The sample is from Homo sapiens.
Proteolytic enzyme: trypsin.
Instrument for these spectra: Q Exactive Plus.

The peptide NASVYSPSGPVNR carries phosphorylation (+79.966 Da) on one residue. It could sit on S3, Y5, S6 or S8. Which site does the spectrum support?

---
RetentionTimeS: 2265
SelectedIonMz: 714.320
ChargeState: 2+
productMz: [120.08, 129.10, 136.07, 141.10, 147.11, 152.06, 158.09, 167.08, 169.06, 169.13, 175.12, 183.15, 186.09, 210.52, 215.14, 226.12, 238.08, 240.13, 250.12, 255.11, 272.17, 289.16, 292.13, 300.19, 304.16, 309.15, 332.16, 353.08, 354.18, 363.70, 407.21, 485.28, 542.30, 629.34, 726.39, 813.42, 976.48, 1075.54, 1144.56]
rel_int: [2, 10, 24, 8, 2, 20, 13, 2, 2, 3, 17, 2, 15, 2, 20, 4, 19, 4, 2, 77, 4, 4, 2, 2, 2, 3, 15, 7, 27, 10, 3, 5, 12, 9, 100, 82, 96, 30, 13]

S3, not Y5, is consistent with b3 at 353.08, y9 at 976.48 and y10 at 1075.54. Fits S3, not S6: y8 at 813.42, y9 at 976.48 and y10 at 1075.54. Fits S3, not S8: y7 at 726.39, y8 at 813.42 and y9 at 976.48. The modification is located at S3, i.e. NAS(+79.97)VYSPSGPVNR.

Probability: 99%
Assignments: y7 = 726.39, y9 = 976.48, y8 = 813.42, b3-H3PO4 = 255.11, y10 = 1075.54, b4-H3PO4 = 354.18, y1 = 175.12, b2 = 186.09, a2 = 158.09, y11-H3PO4 = 1144.56, y5 = 542.30, y7(2+) = 363.70, y6 = 629.34, b3 = 353.08, y4 = 485.28, y2 = 289.16, y8(2+) = 407.21, b2-NH3 = 169.06